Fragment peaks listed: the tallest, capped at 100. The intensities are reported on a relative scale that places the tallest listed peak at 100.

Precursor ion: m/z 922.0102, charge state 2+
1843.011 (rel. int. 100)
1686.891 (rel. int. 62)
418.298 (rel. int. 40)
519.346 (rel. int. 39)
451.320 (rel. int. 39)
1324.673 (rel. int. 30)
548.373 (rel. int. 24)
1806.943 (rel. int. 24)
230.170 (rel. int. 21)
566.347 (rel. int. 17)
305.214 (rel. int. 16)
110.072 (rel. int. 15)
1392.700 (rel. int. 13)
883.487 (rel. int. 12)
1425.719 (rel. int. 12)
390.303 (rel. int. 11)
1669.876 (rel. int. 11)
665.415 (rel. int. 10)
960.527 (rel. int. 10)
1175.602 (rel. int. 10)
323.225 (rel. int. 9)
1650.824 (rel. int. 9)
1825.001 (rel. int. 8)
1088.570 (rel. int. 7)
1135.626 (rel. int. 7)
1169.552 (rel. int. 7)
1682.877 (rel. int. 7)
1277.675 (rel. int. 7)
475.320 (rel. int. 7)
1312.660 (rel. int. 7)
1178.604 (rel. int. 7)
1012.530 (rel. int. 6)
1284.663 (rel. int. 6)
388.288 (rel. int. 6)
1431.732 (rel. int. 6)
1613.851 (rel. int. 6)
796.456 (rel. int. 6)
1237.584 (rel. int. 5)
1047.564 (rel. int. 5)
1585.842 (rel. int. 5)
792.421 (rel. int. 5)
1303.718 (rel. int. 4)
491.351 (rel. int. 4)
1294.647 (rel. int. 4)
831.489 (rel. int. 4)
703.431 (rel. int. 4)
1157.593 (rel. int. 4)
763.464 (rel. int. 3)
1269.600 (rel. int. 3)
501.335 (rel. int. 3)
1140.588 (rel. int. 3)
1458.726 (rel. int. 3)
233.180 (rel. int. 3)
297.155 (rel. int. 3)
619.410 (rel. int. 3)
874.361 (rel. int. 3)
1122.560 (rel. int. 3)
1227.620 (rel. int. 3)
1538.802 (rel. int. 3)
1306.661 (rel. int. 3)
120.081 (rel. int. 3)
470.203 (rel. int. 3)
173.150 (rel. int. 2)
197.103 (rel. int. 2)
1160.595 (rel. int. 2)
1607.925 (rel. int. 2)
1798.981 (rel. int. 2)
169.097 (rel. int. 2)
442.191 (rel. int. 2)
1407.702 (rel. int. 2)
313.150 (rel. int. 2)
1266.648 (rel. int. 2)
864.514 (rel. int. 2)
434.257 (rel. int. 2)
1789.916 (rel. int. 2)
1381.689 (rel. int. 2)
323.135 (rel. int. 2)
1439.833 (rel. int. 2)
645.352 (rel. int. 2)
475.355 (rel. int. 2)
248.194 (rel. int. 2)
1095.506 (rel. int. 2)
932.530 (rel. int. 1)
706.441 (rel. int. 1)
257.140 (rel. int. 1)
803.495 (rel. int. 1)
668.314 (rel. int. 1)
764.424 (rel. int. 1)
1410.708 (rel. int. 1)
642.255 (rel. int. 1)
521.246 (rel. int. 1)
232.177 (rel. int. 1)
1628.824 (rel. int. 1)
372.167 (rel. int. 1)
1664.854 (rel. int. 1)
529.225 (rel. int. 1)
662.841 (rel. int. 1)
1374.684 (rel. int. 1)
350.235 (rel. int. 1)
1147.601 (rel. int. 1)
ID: [+304.2071]-LTPSQESMVDK[+304.2071]
Match confidence: 0.99
Modified residues: a TMTpro tag on the N-terminus and a TMTpro tag on K11
Error: +0.2 ppm
Share of listed intensity explained: 53%
From protein: Ryanodine receptor 2 (RYR2, A0A9F5IKN2)
Organism: Python bivittatus
Peak annotations:
ion	m/z
y1	451.32
y2	566.35
y3	665.42
y4	796.46
y5	883.49
y6	1012.53
y7	1140.59
y8	1227.62
y9	1324.67
y9(2+)	662.84
y10	1425.72
b1	418.30
b2	519.35
b4	703.43
b5	831.49
b6	960.53
b7	1047.56
b8	1178.60
b9	1277.68
b10	1392.70
y9-18	1306.66
y10-18	1407.70
b2-18	501.34
b8-18	1160.60
b10-18	1374.68
a1	390.30
a2	491.35
a5	803.50
precursor	1843.01
internal-PSQ	313.15
internal-PSQE	442.19
internal-PSQES	529.23
cleaved tag	305.21

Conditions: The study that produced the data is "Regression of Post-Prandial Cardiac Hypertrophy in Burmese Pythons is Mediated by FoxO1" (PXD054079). The sample comes from Python bivittatus. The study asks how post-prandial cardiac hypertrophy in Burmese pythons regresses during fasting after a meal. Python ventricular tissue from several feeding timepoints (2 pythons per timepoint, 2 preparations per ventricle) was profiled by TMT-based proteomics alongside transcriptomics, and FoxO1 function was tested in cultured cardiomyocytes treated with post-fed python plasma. Sample details: material: heart ventricle tissue; mixed: pooled feeding timepoints (TMT multiplex). Protease for the digest: trypsin. Data acquired on Q Exactive HF-X. The peak lists were processed by MaxQuant, which moves fragments of known charge to their 1+ m/z.